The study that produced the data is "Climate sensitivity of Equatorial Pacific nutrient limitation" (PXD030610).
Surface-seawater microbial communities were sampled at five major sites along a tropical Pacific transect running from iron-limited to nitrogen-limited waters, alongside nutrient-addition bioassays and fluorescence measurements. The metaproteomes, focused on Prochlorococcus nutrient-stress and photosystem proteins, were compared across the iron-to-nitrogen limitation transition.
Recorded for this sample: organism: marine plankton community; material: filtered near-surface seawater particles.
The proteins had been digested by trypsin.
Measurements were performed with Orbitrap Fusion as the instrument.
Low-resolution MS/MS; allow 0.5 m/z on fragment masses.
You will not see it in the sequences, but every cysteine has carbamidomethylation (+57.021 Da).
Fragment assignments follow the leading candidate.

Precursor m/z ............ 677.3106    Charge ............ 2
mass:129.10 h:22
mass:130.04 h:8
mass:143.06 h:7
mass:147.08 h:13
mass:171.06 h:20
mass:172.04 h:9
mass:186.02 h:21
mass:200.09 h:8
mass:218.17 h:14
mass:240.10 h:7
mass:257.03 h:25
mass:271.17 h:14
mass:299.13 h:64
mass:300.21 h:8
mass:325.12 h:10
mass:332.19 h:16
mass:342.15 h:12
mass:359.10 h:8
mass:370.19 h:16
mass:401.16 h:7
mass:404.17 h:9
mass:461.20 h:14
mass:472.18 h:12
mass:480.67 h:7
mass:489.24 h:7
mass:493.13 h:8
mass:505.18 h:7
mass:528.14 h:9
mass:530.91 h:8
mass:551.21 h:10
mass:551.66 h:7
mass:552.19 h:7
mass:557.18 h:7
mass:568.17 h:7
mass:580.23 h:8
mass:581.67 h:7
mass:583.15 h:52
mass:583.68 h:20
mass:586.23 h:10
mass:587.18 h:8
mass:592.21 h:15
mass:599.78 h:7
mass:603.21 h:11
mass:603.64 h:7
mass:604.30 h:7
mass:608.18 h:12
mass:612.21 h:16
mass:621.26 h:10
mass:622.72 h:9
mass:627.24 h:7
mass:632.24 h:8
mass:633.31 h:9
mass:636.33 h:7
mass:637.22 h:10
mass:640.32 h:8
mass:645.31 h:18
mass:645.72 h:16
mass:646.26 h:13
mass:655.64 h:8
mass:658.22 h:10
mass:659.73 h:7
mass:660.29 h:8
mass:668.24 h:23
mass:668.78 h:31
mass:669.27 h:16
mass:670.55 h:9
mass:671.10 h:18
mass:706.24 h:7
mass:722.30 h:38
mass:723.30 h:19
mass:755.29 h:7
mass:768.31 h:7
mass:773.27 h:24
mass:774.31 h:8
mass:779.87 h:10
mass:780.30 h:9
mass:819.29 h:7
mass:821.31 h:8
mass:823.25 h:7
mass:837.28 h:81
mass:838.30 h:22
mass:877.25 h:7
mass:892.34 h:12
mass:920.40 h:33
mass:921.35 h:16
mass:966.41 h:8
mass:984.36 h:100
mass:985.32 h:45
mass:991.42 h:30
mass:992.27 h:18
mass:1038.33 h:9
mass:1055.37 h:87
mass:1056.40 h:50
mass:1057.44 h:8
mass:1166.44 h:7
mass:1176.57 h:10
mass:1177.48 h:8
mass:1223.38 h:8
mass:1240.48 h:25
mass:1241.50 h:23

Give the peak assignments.
y1 +K at 147.08, y2 +A at 218.17, y3 +N at 332.19, y4 +E at 461.20, y5 +M[+15.9949] at 608.18, y6 +N at 722.30, y7 +D at 837.28, y8 +F at 984.36, y9 +A at 1055.37, y9^2+ at 528.14, y10^2+ +Q at 592.21, y11 +G at 1240.48, b2 +IG at 171.06, b3 +Q at 299.13, b4 +A at 370.19, b6 +FD at 632.24, y1-18 at 129.10, y2-18 at 200.09, y7-18 at 819.29, y8-18 at 966.41, y10-17 at 1166.44, a2 at 143.06, a3 at 271.17, a4 at 342.15, a5 at 489.24, p-18^2+ at 668.24, y6 isotope at 723.30, y7 isotope at 838.30, y8 isotope at 985.32, y9 isotope at 1056.40, y11 isotope at 1241.50

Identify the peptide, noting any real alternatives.
* IGQAFDNM[+15.9949]ENAK 0.99

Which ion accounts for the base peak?
The m/z 984.36 peak is y8, meaning the last 8 residues (FDNMENAK), charge 1+.

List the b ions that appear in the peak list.
b2, b3, b4 and b6.